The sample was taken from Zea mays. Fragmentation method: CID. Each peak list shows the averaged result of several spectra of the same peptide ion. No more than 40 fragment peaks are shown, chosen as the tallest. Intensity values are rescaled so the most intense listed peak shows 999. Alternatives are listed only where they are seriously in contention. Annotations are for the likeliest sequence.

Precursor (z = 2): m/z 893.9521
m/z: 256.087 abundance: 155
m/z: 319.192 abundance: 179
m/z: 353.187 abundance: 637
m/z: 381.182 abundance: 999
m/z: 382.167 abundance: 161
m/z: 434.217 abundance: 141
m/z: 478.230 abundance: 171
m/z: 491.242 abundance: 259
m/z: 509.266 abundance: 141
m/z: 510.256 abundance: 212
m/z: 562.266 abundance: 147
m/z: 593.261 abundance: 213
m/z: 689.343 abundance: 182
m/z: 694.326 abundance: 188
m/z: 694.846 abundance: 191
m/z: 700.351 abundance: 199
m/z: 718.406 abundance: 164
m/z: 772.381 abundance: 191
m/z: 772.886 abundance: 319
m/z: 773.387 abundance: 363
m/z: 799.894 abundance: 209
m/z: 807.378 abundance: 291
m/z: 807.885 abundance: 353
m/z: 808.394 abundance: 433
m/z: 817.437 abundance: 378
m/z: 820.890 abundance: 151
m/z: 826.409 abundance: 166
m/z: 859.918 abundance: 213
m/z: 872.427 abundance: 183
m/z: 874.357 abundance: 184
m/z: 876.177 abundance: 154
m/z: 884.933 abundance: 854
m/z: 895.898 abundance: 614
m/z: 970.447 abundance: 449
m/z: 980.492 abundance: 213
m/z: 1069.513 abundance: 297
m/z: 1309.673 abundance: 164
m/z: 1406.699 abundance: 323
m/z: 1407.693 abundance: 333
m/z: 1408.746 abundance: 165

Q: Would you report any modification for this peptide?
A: Negative.

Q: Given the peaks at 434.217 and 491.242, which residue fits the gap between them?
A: The residue mass of glycine (G) is 57.021, which matches the gap of 57.025.

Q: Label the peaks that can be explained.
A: 319.192 [y3 +ATK] | 434.217 [y4 +D] | 491.242 [y5 +G] | 817.437 [y8 +VQV] | 980.492 [y9 +Y] | 1309.673 [y12 +DTI] | 1406.699 [y13 +P] | 772.381 [y14++ +H] | 807.885 [y15++ +A] | 381.182 [b4] | 478.230 [b5 +P] | 593.261 [b6 +D] | 807.378 [b8 +TI] | 970.447 [b9 +Y] | 1069.513 [b10 +V] | 820.890 [b16++] | 700.351 [y7-H2O] | 694.846 [y13-H2O++] | 353.187 [a4] | 884.933 [p-H2O++] | 689.343 [PDTIYV internal] | 772.886 [y14++ iso1] | 773.387 [y14++ iso2] | 808.394 [y15++ iso1] | 1407.693 [y13 iso1]

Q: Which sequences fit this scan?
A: ATAHPDTIYVQVGDATK (99%)

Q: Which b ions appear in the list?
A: b4, b5, b6, b8, b9, b10 and b16.

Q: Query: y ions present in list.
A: y3, y4, y5, y8, y9, y12, y13, y14 and y15.

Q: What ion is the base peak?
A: The ion b4 gives the peak at m/z 381.182; it corresponds to the first 4 residues (ATAH), charge 1+.

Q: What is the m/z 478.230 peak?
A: The ion b5 accounts for m/z 478.230: the first 5 residues (ATAHP), charge 1+.